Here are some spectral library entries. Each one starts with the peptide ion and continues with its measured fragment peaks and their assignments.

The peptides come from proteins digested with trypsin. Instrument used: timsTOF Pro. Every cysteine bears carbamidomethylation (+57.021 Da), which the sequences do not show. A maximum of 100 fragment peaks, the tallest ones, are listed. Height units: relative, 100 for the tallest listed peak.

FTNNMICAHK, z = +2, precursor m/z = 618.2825
223.105   5, 229.092   5 int NN, 246.090   9 int NM
249.105   8, 249.120   12 b(2)+, 266.161   9 y(2)-H2O+
267.168   6, 281.119   5, 284.168   8 y(2)+
313.110   7, 340.144   4, 343.109   6
350.154   4, 351.124   7, 352.108   5
352.120   5, 355.208   9 y(3)+, 360.128   11
364.173   6, 367.182   5, 370.137   5
377.171   5, 379.140   5, 418.198   7
435.214   5, 442.699   10, 450.182   5
454.216   5, 460.182   10 b(4)-NH3+, 461.713   6
473.216   8 int NNMI, 477.207   6 b(4)+, 478.203   14
482.219   10, 484.706   6, 490.730   5
497.214   8, 499.226   10, 500.223   4
506.247   8, 511.707   5, 515.236   94 y(4)+
521.175   4, 528.220   7, 532.257   7
536.237   8 b(9)-H2O++, 542.238   5, 545.252   5
546.264   4, 547.295   5, 549.738   4
567.217   6, 571.200   4, 577.258   7
584.257   23, 585.236   4, 591.216   6 b(5)-NH3+
592.254   4, 597.318   5, 608.241   11 b(5)+
609.790   6, 610.312   6, 611.327   5
616.216   7, 622.306   5, 628.322   88 y(5)+
634.314   7, 637.226   4, 664.273   5
668.351   7, 679.288   4, 693.345   6
699.300   6, 701.366   4, 704.283   7
727.300   8, 730.279   4, 731.311   4
759.359   57 y(6)+, 759.396   10, 769.351   9
798.316   5, 841.340   24, 847.343   5
856.367   9 y(7)-NH3+, 856.399   8, 859.339   9
867.363   7, 873.406   82 y(7)+, 883.388   5
884.369   16, 933.465   6, 970.413   38 y(8)-NH3+
978.481   5, 986.440   5, 987.454   100 y(8)+
1044.473   6, 1072.472   9, 1088.488   19 y(9)+
1218.539   32
Confidence in the match: 99%

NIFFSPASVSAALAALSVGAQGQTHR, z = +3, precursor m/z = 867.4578
200.135   4 a(2)+, 228.132   4 b(2)+, 267.146   4
330.174   2, 364.164   7, 375.200   22 b(3)+
382.169   3, 396.220   2, 398.201   2
413.223   3 y(3)+, 418.214   2, 424.217   2
427.713   2 y(8)++, 483.255   2, 494.272   2 a(4)+
496.216   2, 505.243   3 b(4)-NH3+, 509.283   2
511.288   2, 514.269   2, 520.290   2
522.266   9 b(4)+, 553.273   2, 556.304   2
564.279   6, 571.284   3, 581.305   3 a(5)+
582.300   2, 584.299   8, 593.279   3
596.799   2, 598.303   7 y(5)+, 600.296   4
600.325   2, 609.298   9 b(5)+, 611.260   2
612.833   2, 613.827   2, 619.285   5
653.318   2, 671.337   13, 679.365   2
682.027   2, 693.699   2, 694.705   2
697.387   2, 698.391   3, 717.348   3
726.359   8 y(6)+, 736.366   3, 747.359   2
760.408   2, 768.421   6, 775.927   3 y(16)++
784.418   6, 786.411   2, 797.395   12 y(7)+
818.434   8, 838.449   10, 845.529   2
854.417   36 y(8)+, 855.469   8, 908.473   3
912.483   2 y(19)++, 926.489   4, 931.486   3
948.998   2, 952.545   3, 953.481   9 y(9)+
954.506   2, 965.462   2, 996.577   2
1002.524   2, 1021.553   2, 1022.542   3
1039.569   2, 1040.536   36, 1073.572   2
1153.605   13 y(11)+, 1174.568   3 b(12)-H2O+, 1224.642   16 y(12)+
1295.675   18 y(13)+, 1391.708   3, 1392.981   2
1408.756   5 y(14)+, 1479.788   5 y(15)+, 1637.873   7 y(17)+
1736.935   7 y(18)+, 1824.966   5, 1892.957   5
1974.035   3 y(21)-H2O+, 1992.054   100 y(21)+, 2061.069   7 y(22)-H2O+
2079.075   64 y(22)+, 2202.165   2, 2208.150   5 y(23)-H2O+
2226.151   54 y(23)+, 2355.234   2 y(24)-H2O+, 2373.215   53 y(24)+
2496.280   5
Confidence in the match: 99%